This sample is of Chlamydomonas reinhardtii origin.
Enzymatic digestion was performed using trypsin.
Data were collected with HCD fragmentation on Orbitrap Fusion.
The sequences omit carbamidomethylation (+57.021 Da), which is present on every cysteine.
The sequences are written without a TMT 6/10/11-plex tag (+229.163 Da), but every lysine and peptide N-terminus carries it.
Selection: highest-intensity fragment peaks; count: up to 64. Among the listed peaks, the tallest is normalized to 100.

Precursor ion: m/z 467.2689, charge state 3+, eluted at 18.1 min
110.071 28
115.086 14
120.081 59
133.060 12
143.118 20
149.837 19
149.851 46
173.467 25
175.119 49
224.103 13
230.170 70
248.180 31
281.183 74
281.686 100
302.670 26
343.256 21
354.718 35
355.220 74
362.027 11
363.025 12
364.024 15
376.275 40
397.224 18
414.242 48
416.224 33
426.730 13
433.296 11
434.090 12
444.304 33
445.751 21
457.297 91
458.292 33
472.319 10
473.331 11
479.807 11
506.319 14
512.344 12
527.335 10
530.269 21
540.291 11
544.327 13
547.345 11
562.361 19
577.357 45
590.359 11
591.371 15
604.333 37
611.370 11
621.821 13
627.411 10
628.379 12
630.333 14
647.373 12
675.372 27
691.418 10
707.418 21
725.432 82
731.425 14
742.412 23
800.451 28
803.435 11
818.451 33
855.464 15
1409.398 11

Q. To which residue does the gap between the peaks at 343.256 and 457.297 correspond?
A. gap=114.041; residue=asparagine (N); residue mass=114.043

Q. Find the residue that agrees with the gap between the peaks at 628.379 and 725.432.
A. Observed 97.053, residue mass 97.053, matched to proline (P).

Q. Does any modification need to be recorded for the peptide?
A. Yes, this peptide carries oxidation on M3.

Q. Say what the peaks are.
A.
  175.119 y1
  230.170 intact tag
  343.256 b1
  397.224 y4-NH3
  414.242 y4
  457.297 b2
  527.335 y5
  604.333 b3
  611.370 b4-CH4SO
  628.379 y6
  647.373 a4
  675.372 b4
  707.418 y7-H2O
  725.432 y7
  855.464 b6-H2O

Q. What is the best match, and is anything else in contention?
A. {"LNM(+15.99)APTIPAAR": "99%"}